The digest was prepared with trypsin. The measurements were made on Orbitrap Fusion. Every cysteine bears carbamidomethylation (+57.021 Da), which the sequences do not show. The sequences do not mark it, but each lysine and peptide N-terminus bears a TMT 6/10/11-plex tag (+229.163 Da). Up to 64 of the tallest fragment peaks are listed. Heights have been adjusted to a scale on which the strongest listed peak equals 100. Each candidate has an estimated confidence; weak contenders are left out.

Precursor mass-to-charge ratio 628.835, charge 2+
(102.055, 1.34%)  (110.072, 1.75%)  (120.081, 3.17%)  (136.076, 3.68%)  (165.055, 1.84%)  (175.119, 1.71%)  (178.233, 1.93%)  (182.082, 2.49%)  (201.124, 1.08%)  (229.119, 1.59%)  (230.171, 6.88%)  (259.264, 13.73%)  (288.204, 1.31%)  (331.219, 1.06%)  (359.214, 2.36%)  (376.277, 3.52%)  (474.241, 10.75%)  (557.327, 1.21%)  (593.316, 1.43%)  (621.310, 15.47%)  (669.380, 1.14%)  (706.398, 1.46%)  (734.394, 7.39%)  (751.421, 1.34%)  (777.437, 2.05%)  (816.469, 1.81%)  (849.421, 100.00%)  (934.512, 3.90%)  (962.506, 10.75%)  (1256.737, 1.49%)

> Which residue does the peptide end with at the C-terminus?
Tyrosine, i.e. Y.

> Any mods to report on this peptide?
None.

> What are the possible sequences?
EDFLDLIY (prob. 99%)

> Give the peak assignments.
102.055 E immonium, 120.081 F immonium, 136.076 Y immonium, 182.082 y1, 201.124 internal LD-CO, 229.119 internal LD, 230.171 whole tag, 331.219 a1, 359.214 b1, 474.241 b2, 593.316 a3, 621.310 b3, 706.398 a4, 734.394 b4, 849.421 b5, 934.512 a6, 962.506 b6

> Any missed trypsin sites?
Missed sites: 0.

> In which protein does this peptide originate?
Lipoate-protein ligase LplJ (lplJ, O07608), residues 324 to 331.

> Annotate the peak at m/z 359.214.
The peak at m/z 359.214 is assigned to b1, which represents the first residue (E), charge 1+.

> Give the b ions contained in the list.
b1, b2, b3, b4, b5 and b6.